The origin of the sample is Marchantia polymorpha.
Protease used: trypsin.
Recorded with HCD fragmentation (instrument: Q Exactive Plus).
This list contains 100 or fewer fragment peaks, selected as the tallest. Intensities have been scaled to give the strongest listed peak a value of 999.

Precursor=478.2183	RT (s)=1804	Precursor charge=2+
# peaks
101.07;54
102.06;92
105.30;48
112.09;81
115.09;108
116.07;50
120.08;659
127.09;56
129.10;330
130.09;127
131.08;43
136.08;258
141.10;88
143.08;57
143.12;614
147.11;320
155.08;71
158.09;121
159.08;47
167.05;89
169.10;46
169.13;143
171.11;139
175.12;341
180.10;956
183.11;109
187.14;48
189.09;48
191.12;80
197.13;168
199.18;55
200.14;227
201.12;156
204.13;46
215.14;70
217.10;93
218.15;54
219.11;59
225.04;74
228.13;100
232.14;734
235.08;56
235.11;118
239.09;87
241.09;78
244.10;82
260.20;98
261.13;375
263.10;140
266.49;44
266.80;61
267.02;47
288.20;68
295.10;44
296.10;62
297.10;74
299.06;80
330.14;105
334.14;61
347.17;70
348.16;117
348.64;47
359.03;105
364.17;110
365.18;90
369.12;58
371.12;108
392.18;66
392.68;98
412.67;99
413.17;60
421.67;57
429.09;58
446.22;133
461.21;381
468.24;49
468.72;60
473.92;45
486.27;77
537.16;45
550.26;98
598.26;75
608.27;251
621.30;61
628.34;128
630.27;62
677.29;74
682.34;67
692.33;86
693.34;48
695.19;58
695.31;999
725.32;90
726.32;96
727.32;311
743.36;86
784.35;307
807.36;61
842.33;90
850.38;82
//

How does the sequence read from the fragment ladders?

Precursor (2+) at m/z 478.2183: neutral mass 954.422 Da.

Series: y; read from: C-terminus; start: water plus a proton (19.018):
y1 175.12: +156.10 = R
y2 232.14: +57.02 = G
y3 347.17: +115.03 = tentatively D
y 461.21: +114.04 = tentatively N, or G + G
y 608.27: +147.06 = F
y 695.31: +87.04 = S
How far from the last y ion to MH+? 260.12 = a gap that may be L/I + M(+15.99), or P + Y (this step gives no order)

From the N-terminus, the b series, with one proton (1.007) as its origin:
b2 261.13: +260.12 = a gap that may be L/I + M(+15.99), or P + Y (this step gives no order)
b3 348.16: +87.03 = S

Sequence with mass gaps: {260.12}SF{114.04}{115.03}GR.

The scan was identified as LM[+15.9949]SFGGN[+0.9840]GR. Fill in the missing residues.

260.12: LM[+15.9949], 260.119 by calculation
114.04: GG, 114.043 by calculation
115.03: N[+0.9840], 115.027 by calculation
Total: 954.423 Da calculated, 954.422 Da from the precursor.

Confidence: 0.99
Peak identities:
ion	m/z
y7	695.31
y2	232.14
immonium F	120.08
y5	461.21
b2	261.13
y1	175.12
y6	608.27
b2-CH4SO	197.13
precursor-CH4SO++	446.22
y1-NH3	158.09
b3	348.16
b3-H2O	330.14
y8-H2O++	412.67
immonium R-NH3	112.09
y7-H2O	677.29
y3	347.17
y8-NH3++	413.17
y8++	421.67